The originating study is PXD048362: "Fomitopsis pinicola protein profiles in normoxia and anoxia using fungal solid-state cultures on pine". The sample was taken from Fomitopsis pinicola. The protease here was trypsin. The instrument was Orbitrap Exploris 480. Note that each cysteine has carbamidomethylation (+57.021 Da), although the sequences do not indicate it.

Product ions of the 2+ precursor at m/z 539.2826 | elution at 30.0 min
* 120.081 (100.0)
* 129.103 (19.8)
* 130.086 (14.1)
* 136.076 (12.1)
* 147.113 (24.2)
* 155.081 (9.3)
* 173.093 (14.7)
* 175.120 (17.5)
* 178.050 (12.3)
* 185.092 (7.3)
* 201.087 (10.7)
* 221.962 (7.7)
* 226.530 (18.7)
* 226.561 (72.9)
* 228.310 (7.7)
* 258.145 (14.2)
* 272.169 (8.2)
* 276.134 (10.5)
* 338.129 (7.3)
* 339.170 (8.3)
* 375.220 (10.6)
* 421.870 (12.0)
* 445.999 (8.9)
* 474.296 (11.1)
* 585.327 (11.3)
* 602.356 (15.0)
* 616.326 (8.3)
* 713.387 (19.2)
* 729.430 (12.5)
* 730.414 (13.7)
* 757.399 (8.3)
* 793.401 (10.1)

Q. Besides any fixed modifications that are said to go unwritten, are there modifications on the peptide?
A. No, none to report.

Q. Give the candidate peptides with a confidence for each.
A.
  EAFQQVVEK (99%)

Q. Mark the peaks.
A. F immonium = 120.081 | y1-H2O = 129.103 | y1-NH3 = 130.086 | y1 = 147.113 | a2 = 173.093 | b2 = 201.087 | y2-H2O = 258.145 | internal FQ = 276.134 | y3 = 375.220 | y4 = 474.296 | y5-NH3 = 585.327 | y5 = 602.356 | y6-NH3 = 713.387 | y6 = 730.414

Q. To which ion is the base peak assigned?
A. The ion F immonium accounts for m/z 120.081: the immonium ion of phenylalanine.